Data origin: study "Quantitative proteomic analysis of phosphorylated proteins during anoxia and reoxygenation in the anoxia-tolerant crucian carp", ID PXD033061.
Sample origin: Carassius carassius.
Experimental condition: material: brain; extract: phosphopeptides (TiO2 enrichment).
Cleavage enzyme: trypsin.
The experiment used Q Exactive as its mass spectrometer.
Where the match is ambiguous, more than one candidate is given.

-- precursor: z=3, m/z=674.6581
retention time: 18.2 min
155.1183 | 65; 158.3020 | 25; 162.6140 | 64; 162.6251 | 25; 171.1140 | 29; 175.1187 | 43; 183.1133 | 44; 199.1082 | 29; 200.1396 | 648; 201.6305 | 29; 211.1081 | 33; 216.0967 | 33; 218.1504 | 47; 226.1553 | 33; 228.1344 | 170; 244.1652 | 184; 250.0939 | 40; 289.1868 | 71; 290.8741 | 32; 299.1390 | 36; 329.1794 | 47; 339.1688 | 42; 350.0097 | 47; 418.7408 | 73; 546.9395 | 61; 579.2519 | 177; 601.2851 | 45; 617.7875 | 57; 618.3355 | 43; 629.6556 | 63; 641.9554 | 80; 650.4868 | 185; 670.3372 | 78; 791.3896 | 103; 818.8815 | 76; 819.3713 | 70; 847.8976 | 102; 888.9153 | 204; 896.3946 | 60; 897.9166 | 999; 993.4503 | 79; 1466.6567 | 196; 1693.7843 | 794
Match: NLTGGLTEDKSDGDKSDAAK
P(correct): 90%
Lower-ranked matches: nothing close
Formula: C81H136N24O36; Calculated monoisotopic mass: 2020.9549 Da; Matched intensity: 66%; Residues whose order the peaks leave open: N1-L2, G5-L6, T7-K10, S11-D12, G13-D17, A19-K20
Identified fragments: 171.1140 = internal GL, 200.1396 = a2, 211.1081 = b2-NH3, 216.0967 = internal TGG, 218.1504 = y2, 228.1344 = b2, 289.1868 = y3, 329.1794 = b3, 791.3896 = y8, 818.8815 = y16 2+, 888.9153 = y18-H2O 2+, 897.9166 = y18 2+, 993.4503 = y10, 1466.6567 = y14, 1693.7843 = y17